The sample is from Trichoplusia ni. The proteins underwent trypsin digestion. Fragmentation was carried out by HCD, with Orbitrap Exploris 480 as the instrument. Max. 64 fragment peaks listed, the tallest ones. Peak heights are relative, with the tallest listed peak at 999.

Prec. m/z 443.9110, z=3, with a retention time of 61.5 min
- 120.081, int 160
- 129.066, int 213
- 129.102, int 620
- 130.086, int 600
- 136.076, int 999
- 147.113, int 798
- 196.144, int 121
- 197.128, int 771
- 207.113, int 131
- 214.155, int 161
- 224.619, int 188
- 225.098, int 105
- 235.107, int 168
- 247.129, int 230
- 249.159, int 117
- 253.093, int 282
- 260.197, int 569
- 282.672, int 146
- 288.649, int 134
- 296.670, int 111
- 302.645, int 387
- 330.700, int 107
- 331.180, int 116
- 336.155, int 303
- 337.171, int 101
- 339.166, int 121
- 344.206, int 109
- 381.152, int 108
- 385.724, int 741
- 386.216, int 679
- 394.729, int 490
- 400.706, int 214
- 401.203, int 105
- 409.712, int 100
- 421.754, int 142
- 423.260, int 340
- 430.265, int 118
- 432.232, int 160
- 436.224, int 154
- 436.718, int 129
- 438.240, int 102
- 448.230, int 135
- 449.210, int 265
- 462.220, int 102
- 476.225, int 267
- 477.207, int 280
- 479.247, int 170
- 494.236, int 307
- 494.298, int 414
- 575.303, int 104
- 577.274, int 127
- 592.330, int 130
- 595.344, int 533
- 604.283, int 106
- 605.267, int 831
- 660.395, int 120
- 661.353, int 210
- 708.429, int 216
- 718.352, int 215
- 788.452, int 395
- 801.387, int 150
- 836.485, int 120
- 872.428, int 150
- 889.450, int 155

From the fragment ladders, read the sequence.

Since the precursor at m/z 443.9110 has charge 3+, its neutral mass is 1328.711 Da.

Take water plus a proton (19.018) as the start and read the y series from the C-terminus:
y1 147.113: +128.095 = K
y2 260.197: +113.084 = L/I
y3 423.260: +163.063 = Y
y4 494.298: +71.038 = A
y5 595.344: +101.046 = T
y6 708.429: +113.085 = L/I
y7 836.485: +128.056 = Q
MH+ - last y ion: 493.23 = a gap (residues unknown)

The steps fix <493.23>QLTAYLK, where a mass stands for residues that they leave open. Mass does not tell L from I, so L stands for either.

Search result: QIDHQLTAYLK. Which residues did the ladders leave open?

- QIDH: calculated 493.228, observed 493.23
Calculated mass 1328.709 Da; observed 1328.711 Da.

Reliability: very strong
Explained peaks: y1-H2O (129.102) | y1-NH3 (130.086) | imm(Y) (136.076) | y1 (147.113) | internal AY-CO (207.113) | a2 (214.155) | internal DH-CO (225.098) | internal AY (235.107) | internal DH (253.093) | y2 (260.197) | b5-H2O++ (302.645) | internal TAY (336.155) | b3-H2O (339.166) | internal DHQ (381.152) | b7-H2O++ (409.712) | y3 (423.260) | b4-H2O (476.225) | b4-NH3 (477.207) | b4 (494.236) | y4 (494.298) | y10-H2O++ (592.330) | y5 (595.344) | b5-H2O (604.283) | b5-NH3 (605.267) | y6 (708.429) | b6-NH3 (718.352) | y7 (836.485) | b8-H2O (889.450)